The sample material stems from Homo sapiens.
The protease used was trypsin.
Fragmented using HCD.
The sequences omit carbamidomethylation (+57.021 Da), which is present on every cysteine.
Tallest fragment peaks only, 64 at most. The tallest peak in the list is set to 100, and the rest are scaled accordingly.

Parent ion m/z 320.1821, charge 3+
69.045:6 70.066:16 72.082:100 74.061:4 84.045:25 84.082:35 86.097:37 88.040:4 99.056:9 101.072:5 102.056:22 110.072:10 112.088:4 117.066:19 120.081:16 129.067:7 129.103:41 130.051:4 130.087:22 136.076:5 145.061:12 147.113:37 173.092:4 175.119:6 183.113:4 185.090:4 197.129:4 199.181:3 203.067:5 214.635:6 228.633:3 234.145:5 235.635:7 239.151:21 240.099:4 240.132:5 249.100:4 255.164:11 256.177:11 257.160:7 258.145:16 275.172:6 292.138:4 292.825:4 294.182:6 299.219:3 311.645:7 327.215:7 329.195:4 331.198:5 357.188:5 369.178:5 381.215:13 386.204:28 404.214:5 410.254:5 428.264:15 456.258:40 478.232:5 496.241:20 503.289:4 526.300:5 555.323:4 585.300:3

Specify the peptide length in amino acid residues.
Length: 8 residues.

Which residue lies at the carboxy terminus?
Lysine (K)

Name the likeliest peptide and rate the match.
VRAEVEQK, probability 99%

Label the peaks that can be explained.
- Imm-V, 72.082
- y(1) 2+, 74.061
- Imm-E-H2O, 84.045
- Imm-K-NH3, 84.082
- Imm-Q, 101.072
- Imm-E, 102.056
- Imm-R-NH3, 112.088
- y(1)-H2O, 129.103
- y(1)-NH3, 130.087
- y(1), 147.113
- b(4) 2+, 228.633
- b(2)-NH3, 239.151
- b(2), 256.177
- y(2)-H2O, 257.160
- y(2)-NH3, 258.145
- y(2), 275.172
- a(3), 299.219
- b(3), 327.215
- int. RAE, 357.188
- y(3)-H2O, 386.204
- y(3), 404.214
- a(4), 428.264
- b(4), 456.258
- y(4), 503.289
- b(5), 555.323